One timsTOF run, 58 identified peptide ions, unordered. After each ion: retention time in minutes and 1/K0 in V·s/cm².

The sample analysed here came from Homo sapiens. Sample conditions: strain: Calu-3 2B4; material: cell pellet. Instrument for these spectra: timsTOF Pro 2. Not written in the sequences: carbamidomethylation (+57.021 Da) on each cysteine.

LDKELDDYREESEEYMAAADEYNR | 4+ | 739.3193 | 38.7 min | 0.975
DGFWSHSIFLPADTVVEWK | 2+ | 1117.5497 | 52.6 min | 1.254
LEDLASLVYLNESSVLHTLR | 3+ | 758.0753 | 52.3 min | 1.017
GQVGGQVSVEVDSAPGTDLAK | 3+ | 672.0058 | 34.3 min | 0.931
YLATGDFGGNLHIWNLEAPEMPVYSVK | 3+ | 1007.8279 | 50.9 min | 1.060
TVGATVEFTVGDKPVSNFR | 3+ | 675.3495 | 36.5 min | 0.934
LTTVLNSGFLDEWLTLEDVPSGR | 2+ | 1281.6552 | 56.4 min | 1.323
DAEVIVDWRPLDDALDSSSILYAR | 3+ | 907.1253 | 53.2 min | 1.129
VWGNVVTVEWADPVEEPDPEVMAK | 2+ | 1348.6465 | 50.0 min | 1.376
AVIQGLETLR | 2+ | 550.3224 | 34.8 min | 0.889
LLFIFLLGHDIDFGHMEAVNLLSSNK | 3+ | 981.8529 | 56.2 min | 1.102
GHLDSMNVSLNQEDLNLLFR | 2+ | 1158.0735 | 47.6 min | 1.248
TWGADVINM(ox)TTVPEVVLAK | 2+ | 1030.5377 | 46.7 min | 1.288
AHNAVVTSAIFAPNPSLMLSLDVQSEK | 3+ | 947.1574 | 49.4 min | 1.036
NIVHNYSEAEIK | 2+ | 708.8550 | 20.2 min | 0.995
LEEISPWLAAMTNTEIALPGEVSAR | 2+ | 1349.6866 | 54.5 min | 1.365
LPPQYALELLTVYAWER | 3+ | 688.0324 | 55.9 min | 0.958
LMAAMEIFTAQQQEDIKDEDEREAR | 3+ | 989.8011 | 39.6 min | 1.128
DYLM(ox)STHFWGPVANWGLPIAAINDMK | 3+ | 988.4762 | 54.7 min | 1.023
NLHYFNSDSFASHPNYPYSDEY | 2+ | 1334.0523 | 39.0 min | 1.335
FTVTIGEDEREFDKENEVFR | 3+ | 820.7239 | 38.7 min | 1.018
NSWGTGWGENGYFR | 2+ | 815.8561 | 39.7 min | 1.066
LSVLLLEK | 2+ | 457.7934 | 39.4 min | 0.816
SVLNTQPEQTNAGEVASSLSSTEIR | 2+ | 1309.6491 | 39.5 min | 1.328
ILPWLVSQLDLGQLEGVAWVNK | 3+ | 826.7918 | 57.2 min | 1.061
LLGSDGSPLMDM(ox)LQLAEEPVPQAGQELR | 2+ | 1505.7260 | 50.1 min | 1.433
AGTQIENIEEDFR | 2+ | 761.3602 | 37.7 min | 1.022
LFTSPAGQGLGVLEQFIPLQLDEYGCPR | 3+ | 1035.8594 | 57.7 min | 1.038
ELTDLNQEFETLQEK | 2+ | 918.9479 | 42.2 min | 1.142
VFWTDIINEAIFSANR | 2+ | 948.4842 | 56.4 min | 1.148
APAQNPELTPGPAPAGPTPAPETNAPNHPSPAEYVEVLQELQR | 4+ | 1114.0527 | 46.9 min | 1.198
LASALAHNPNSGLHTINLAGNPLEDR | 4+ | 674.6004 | 37.2 min | 0.946
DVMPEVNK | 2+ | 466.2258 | 21.0 min | 0.780
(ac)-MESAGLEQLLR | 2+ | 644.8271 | 50.7 min | 1.004
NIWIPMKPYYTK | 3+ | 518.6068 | 38.5 min | 0.870
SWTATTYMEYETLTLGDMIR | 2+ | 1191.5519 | 53.9 min | 1.281
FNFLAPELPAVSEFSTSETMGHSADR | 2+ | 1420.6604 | 50.0 min | 1.397
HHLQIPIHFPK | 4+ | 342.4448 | 28.5 min | 0.712
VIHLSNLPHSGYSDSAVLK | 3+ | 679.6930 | 31.5 min | 0.886
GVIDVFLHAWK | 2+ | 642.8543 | 49.5 min | 0.986
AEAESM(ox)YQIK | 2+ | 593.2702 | 16.4 min | 0.886
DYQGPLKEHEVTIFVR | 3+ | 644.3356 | 35.9 min | 0.898
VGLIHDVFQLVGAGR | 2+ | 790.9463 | 47.5 min | 1.099
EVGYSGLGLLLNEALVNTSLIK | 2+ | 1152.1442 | 57.5 min | 1.269
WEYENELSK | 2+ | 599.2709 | 28.0 min | 0.908
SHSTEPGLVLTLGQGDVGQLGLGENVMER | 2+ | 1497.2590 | 46.9 min | 1.443
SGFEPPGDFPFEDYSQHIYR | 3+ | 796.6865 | 44.7 min | 0.966
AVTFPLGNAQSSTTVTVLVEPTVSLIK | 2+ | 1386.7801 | 52.9 min | 1.433
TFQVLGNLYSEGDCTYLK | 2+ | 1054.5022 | 45.5 min | 1.217
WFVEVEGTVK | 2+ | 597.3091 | 38.6 min | 0.897
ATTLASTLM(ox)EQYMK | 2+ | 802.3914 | 37.9 min | 1.054
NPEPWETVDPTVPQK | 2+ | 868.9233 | 36.4 min | 1.085
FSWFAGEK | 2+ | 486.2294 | 35.8 min | 0.820
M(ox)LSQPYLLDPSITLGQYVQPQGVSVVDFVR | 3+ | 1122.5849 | 55.0 min | 1.156
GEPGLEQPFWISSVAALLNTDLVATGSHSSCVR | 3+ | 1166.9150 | 57.1 min | 1.292
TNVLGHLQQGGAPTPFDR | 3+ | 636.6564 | 34.5 min | 0.819
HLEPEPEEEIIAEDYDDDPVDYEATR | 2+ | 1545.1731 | 42.0 min | 1.433
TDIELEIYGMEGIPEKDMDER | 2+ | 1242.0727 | 44.9 min | 1.339